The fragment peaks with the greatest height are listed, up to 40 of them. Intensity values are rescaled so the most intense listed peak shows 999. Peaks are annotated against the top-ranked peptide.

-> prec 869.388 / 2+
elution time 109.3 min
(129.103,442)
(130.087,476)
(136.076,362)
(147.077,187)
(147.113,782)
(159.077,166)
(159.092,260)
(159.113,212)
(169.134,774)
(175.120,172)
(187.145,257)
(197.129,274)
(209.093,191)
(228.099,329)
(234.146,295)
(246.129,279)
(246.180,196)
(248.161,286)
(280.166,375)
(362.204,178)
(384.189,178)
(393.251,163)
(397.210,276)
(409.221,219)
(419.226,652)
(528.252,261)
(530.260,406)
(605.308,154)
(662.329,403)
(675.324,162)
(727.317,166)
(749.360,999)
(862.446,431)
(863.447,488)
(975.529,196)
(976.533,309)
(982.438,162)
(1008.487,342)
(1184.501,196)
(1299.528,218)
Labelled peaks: 147.113: y1 +K, 234.146: y2 +S, 397.210: y3 +Y, 528.252: y4 +M, 675.324: y5 +F, 982.438: y8 +GSY, 1184.501: y10 +SD, 1299.528: y11 +D, 129.103: y1-H2O, 130.087: y1-NH3, 209.093: b2-H2O, 136.076: Imm-Y
Match: EPVLDSDGSYFMYSK
Confidence: very high
PTMs: none; Molecular formula: C78H112N16O27S; Calculated monoisotopic mass: 1736.7604 Da; Bonds covered: 8 of 14; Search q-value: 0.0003; Measured neutral mass: 1736.761 Da; Cleavage: one end was not made by the enzyme

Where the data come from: enzyme=trypsin. MS2 spectra: HCD, acquired on Q Exactive HF.